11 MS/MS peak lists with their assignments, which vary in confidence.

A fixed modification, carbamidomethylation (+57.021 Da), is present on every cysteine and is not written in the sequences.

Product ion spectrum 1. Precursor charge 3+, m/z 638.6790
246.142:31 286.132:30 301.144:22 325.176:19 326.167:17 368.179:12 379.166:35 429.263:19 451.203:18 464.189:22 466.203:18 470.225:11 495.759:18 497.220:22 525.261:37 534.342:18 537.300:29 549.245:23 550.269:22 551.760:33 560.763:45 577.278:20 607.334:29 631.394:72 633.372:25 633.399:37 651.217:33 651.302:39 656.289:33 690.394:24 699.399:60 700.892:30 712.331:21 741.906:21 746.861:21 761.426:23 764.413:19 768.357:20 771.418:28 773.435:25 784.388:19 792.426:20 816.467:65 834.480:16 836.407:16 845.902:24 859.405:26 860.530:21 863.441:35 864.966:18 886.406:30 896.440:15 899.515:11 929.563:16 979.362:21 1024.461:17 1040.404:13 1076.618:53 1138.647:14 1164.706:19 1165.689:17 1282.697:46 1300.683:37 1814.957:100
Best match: VSSVGSPHSFLNAPVLFR, 0.90
Labelled peaks: y4+ = 534.342, y5+ = 631.394, y7+ = 816.467, y8+ = 929.563, y9+ = 1076.618, y12++ = 699.399, y14++ = 771.418, y17+ = 1814.957, y11-H2O+ = 1282.697, y12-H2O++ = 690.394, a3+ = 246.142

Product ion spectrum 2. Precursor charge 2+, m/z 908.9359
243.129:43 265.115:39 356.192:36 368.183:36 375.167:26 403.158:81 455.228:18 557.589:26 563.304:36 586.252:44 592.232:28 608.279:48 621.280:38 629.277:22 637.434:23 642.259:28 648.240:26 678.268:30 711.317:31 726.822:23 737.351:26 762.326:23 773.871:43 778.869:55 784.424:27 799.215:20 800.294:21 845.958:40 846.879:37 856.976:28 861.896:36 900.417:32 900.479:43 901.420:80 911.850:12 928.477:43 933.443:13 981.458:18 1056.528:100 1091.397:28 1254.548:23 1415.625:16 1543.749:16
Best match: CLEMNLQDHIESISK, 0.90
Labelled peaks: y5+ = 563.304, y8+ = 928.477, y9+ = 1056.528, y13+ = 1543.749, b3+ = 403.158, b5+ = 648.240, b10+ = 1254.548, b12-H2O++ = 726.822, a3+ = 375.167, prec-NH3++ = 900.417, internal-NLQ = 356.192

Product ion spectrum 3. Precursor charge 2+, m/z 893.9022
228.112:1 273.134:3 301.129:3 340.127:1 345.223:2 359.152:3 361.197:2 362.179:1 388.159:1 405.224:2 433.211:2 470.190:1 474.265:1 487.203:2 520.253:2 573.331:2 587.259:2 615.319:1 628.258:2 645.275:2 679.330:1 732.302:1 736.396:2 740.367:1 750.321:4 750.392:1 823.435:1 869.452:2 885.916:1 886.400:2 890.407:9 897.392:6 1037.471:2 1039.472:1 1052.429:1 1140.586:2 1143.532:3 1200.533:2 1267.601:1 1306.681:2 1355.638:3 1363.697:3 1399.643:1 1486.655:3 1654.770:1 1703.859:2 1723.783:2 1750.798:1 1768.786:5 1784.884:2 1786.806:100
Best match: HYSQAYFPDASDMVR, 0.99
Labelled peaks: y3+ = 405.224, y4+ = 520.253, y8+ = 890.407, y9+ = 1037.471, y10+ = 1200.533, y12+ = 1399.643, y13+ = 1486.655, b2+ = 301.129, b3+ = 388.159, b5+ = 587.259, b6+ = 750.321, b7+ = 897.392, b6-H2O+ = 732.302, a2+ = 273.134

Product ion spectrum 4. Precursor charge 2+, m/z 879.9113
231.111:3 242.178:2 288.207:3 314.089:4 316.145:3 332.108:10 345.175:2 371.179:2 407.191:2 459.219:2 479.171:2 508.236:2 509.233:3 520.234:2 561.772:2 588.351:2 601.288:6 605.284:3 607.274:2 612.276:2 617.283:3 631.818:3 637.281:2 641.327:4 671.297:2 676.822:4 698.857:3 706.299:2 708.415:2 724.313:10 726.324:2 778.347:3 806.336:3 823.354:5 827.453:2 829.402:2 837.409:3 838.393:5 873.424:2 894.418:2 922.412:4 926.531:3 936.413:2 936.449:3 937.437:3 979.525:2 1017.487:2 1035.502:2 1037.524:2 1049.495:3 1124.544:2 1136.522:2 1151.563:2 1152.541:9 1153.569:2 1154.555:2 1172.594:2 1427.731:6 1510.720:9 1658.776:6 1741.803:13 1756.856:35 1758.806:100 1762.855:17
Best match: DSEFKDTVISETMEK, 0.99
Labelled peaks: y3+ = 407.191, y4+ = 508.236, y5+ = 637.281, y6+ = 724.313, y7+ = 837.409, y9+ = 1037.524, y10+ = 1152.541, y12+ = 1427.731, b3+ = 332.108, b4+ = 479.171, b5+ = 607.274, b7+ = 823.354, b8+ = 922.412, b9+ = 1035.502, b10++ = 561.772, b12++ = 676.822, y6-H2O+ = 706.299, y11-H2O++ = 631.818, b7-NH3+ = 806.336, b9-H2O+ = 1017.487, b11-H2O++ = 617.283, a8+ = 894.418, prec+ = 1758.806, internal-KDT = 345.175

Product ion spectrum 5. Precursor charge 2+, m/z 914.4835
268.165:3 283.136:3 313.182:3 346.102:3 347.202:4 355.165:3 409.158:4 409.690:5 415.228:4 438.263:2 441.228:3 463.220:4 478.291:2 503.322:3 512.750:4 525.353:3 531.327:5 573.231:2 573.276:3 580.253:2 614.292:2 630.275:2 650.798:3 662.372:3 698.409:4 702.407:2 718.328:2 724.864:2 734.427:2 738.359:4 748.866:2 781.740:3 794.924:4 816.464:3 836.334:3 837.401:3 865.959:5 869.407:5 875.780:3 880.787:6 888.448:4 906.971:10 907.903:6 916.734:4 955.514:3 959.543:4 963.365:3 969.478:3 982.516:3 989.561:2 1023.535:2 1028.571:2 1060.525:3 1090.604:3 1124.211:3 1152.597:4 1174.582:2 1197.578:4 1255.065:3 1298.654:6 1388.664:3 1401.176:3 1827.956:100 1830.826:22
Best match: KFGVVTEVVMIYDAEK, 0.60
Labelled peaks: y6+ = 738.359, y7+ = 869.407, b5+ = 531.327, b9+ = 959.543, b10+ = 1090.604, b4-NH3+ = 415.228, prec+ = 1827.956

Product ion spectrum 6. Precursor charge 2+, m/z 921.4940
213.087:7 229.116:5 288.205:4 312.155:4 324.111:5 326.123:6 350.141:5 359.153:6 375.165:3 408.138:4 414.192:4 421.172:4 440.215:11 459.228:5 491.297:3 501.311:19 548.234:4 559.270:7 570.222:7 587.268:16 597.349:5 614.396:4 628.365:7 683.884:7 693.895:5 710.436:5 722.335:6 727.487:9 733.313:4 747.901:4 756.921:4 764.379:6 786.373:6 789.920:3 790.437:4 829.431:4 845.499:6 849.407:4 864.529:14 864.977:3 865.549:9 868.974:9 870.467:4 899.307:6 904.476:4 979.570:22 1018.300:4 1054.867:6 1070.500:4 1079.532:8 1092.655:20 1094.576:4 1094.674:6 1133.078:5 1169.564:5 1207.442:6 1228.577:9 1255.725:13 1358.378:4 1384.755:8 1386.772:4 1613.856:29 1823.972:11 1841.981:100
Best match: DLTQEYLDHLLVNLR, 0.99
Labelled peaks: y2+ = 288.205, y4+ = 501.311, y5+ = 614.396, y6+ = 727.487, y7+ = 864.529, y8+ = 979.570, y9+ = 1092.655, y10+ = 1255.725, y10++ = 628.365, y11+ = 1384.755, y12++ = 756.921, y13+ = 1613.856, b2+ = 229.116, b5+ = 587.268, b10+ = 1228.577, y11-H2O++ = 683.884, y12-H2O++ = 747.901, b3-H2O+ = 312.155, b4-H2O+ = 440.215, b6-NH3+ = 733.313, a5+ = 559.270, prec+ = 1841.981, internal-QEY = 421.172

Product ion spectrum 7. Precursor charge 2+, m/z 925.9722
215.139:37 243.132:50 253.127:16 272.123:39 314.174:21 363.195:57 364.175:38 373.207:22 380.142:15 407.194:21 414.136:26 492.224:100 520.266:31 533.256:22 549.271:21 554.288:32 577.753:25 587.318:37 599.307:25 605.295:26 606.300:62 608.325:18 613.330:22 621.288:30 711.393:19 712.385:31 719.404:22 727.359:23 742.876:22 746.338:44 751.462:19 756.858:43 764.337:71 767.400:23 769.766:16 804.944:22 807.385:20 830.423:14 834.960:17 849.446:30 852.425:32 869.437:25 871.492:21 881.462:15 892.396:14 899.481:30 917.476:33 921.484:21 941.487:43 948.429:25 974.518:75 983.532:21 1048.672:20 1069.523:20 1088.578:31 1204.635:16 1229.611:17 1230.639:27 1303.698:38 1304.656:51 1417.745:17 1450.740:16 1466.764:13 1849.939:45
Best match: LEAAYTDLQQILESEK, 0.99
Labelled peaks: y4+ = 492.224, y8+ = 974.518, y11+ = 1303.698, y12+ = 1466.764, y15++ = 869.437, b2+ = 243.132, b3+ = 314.174, b7+ = 764.337, b7-H2O+ = 746.338, b11-NH3+ = 1229.611, a2+ = 215.139, prec-NH3++ = 917.476, internal-EAA = 272.123, internal-AAYT = 407.194

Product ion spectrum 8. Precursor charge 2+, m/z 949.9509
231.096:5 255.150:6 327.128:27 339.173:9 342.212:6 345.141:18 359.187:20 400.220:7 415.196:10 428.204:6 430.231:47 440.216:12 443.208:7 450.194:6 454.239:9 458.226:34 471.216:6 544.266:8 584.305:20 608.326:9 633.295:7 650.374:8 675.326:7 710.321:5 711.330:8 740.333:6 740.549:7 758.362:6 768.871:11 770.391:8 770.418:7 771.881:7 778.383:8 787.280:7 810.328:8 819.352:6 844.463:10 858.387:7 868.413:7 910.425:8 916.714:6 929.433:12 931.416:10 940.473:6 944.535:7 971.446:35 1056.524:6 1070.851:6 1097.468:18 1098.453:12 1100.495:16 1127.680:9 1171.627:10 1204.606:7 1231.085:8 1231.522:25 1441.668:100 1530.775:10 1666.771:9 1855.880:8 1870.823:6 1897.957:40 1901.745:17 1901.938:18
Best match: EASGLPIMESNYFDPTK, 0.90
Labelled peaks: y8+ = 971.446, y9+ = 1100.495, y10+ = 1231.522, y12+ = 1441.668, b4+ = 345.141, b5+ = 458.226, y4-NH3+ = 443.208, y13-H2O++ = 768.871, b4-H2O+ = 327.128, b5-H2O+ = 440.216, b9-H2O+ = 910.425, a5+ = 430.231

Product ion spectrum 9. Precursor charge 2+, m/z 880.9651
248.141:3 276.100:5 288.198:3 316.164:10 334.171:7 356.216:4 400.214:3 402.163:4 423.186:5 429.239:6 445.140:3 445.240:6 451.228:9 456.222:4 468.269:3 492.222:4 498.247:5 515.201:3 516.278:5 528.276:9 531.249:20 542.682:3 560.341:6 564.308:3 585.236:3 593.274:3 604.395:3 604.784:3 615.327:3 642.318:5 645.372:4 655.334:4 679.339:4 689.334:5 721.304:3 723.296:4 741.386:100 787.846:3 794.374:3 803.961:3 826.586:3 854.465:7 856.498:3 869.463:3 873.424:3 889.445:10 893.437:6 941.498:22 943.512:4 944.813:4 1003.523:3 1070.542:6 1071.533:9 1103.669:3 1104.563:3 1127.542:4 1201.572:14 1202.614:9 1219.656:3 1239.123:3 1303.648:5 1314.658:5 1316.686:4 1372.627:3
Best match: FVSILMESIPLPDRGS, 0.99
Labelled peaks: y5+ = 531.249, y7+ = 741.386, y8+ = 854.465, y9+ = 941.498, y10+ = 1070.542, y11+ = 1201.572, y12+ = 1314.658, b3+ = 334.171, b5+ = 560.341, b3-H2O+ = 316.164, b8-H2O+ = 889.445

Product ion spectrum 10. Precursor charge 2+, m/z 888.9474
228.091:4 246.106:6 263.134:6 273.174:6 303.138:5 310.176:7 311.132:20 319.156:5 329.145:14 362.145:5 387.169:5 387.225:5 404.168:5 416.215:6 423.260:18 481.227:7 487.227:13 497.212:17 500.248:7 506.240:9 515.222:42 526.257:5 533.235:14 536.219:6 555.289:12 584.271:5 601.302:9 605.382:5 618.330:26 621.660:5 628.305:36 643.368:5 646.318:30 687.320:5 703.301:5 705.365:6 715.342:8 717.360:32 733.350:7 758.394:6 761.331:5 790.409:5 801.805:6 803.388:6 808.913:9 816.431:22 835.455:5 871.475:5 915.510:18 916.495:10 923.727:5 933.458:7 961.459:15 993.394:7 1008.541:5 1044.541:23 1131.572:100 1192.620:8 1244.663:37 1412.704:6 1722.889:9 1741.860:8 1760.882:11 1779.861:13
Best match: SGTTWISEVVYMIYK, 0.99
Labelled peaks: y2+ = 310.176, y3+ = 423.260, y5+ = 717.360, y6+ = 816.431, y7+ = 915.510, y8+ = 1044.541, y9+ = 1131.572, y10+ = 1244.663, b3+ = 246.106, b5+ = 533.235, b6+ = 646.318, b7+ = 733.350, b9+ = 961.459, b4-H2O+ = 329.145, b5-H2O+ = 515.222, b6-H2O+ = 628.305, b7-H2O+ = 715.342

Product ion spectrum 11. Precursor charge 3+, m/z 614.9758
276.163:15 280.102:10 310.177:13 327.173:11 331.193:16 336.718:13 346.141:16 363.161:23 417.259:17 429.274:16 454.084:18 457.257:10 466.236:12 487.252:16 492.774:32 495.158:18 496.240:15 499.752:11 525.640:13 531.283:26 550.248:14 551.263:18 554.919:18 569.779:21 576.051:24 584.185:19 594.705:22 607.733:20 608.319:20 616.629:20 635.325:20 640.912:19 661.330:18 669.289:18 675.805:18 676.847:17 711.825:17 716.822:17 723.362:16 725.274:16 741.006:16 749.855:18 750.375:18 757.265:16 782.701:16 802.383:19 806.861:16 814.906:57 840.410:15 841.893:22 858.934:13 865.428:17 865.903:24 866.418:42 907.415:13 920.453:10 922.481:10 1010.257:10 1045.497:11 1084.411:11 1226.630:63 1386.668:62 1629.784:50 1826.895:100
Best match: ITEICAGDPNKIEAPSK, 0.90
Labelled peaks: y3+ = 331.193, y5+ = 531.283, y12+ = 1226.630, y13+ = 1386.668, y14++ = 750.375, y15++ = 814.906, y16++ = 865.428, b4+ = 457.257, b16-NH3++ = 840.410

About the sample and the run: Sample source (organism): Mus musculus. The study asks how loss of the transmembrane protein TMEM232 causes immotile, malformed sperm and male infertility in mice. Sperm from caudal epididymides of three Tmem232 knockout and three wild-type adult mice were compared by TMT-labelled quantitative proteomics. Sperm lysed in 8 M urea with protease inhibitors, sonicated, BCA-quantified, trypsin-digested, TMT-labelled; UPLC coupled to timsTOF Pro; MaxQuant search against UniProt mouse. Digestion enzyme: trypsin. What were the spectra measured on? timsTOF Pro. Where isotope peaks gave a fragment's charge, it was converted to its singly charged m/z.